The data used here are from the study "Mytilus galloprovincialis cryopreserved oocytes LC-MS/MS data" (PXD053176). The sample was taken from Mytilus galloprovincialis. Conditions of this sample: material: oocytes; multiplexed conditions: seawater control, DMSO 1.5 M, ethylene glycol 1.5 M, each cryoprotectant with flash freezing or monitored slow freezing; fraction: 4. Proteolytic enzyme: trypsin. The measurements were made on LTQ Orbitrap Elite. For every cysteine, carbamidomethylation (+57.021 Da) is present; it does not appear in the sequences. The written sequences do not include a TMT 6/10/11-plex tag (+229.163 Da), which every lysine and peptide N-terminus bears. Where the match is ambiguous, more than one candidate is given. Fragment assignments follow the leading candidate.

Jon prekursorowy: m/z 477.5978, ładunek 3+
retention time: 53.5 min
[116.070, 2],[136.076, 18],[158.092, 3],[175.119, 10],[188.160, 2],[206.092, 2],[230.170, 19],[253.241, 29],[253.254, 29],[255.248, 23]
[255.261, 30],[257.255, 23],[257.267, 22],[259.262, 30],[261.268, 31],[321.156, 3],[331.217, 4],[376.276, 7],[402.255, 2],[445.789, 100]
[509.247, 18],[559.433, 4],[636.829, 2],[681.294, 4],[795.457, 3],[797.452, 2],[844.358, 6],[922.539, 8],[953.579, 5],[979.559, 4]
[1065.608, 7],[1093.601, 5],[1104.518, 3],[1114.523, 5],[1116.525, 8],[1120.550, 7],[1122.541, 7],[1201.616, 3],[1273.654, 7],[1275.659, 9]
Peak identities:
175.119,y1
509.247,y4
681.294,y6
844.358,y7
922.539,b4
979.559,b5
1093.601,b6
158.092,y1-NH3
321.156,y2-NH3
559.433,a1
1065.608,a6
136.076,Imm-Y
230.170,tag ion
Best hit: KYGDGNYR (0.99)
Mods: only the fixed ones
Chemical formula: C58[13C]8H101N15[15N]2O18
Matched intensity: 22%
Bond coverage: 6 of 7
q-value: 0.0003
Source protein: Anoctamin (MGAL_10B083711, A0A8B6EG45)
Protein's organism: Mytilus galloprovincialis
Neutral mass: 1429.772 Da
Order not fixed by the main ion series: G3-D4